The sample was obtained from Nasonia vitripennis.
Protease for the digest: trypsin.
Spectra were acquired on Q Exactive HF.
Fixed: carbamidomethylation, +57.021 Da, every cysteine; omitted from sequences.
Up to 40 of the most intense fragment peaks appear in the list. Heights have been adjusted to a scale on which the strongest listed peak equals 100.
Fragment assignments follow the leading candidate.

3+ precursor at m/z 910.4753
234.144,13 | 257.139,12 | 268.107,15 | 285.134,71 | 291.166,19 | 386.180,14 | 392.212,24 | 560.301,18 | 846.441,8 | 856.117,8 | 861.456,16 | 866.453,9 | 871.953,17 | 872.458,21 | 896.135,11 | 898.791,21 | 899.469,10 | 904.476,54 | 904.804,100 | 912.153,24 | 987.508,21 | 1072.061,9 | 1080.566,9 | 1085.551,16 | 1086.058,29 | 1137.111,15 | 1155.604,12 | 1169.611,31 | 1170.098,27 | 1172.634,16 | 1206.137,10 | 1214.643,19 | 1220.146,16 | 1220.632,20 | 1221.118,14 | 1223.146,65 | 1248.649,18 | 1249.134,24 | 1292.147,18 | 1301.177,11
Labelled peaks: 234.144 y2 | 257.139 a2 | 285.134 b2 | 291.166 y3 | 386.180 b3 | 392.212 y4 | 560.301 y6 | 861.456 y26+++ | 866.453 y18++ | 871.953 b16++ | 872.458 y10-H2O | 904.476 prec-H2O+++ | 904.804 prec-NH3+++ | 987.508 y11 | 1072.061 y22-NH3++ | 1080.566 y22++ | 1085.551 b21++ | 1086.058 b21++ 13C | 1137.111 y23++ | 1169.611 b23++ | 1172.634 y24++ | 1214.643 y25-NH3++ | 1220.146 b24++ | 1223.146 y25++ | 1248.649 b25++ | 1292.147 b26++
Plausible peptides:
1. FHTALNGTRPISYAGRPTAASPATGSK (prob. 0.90)
Chemical formula: C119H189N37O37; Theoretical neutral mass: 2728.4045 Da; Precursor error: -0.2 ppm; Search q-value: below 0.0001; Observed mass: 2728.404 Da; Residues whose order the peaks leave open: N6-R9, P10-R16, P17-S21, P22-A23